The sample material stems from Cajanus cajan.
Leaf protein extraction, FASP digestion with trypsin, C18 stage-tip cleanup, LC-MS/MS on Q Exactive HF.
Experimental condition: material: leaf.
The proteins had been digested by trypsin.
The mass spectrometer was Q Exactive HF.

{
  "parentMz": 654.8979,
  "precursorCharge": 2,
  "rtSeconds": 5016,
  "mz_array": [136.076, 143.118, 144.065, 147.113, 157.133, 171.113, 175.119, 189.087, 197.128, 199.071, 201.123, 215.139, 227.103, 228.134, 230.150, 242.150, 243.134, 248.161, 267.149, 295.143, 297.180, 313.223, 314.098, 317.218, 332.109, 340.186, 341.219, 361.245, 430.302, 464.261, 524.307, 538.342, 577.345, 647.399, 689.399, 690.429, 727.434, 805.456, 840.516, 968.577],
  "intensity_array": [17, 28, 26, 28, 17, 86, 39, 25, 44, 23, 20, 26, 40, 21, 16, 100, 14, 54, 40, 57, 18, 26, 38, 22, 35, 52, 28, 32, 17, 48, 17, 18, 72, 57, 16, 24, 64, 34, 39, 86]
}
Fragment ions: y1 147.113, y3 317.218, y4 430.302, y7 727.434, y8 840.516, y10 968.577, b2 171.113, b3 242.150, b4 341.219, a2 143.118, a4 313.223, internal-GAV 228.134, internal-PEI 340.186
What it could be:
1) LGAVGAIAPEILGK (firm, 99%)
Error: -0.0 ppm
Matched intensity: 41%
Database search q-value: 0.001
Source protein: Chlorophyll a-b binding protein, chloroplastic (KK1_030194, A0A151RZX1)
Position in protein: 109-122
Species: Cajanus cajan
Measured neutral mass: 1307.781 Da
Peptide ends: one end was not made by the enzyme
Residues whose order the peaks leave open: L1-G2, G5-A6, A8-E10, L12-G13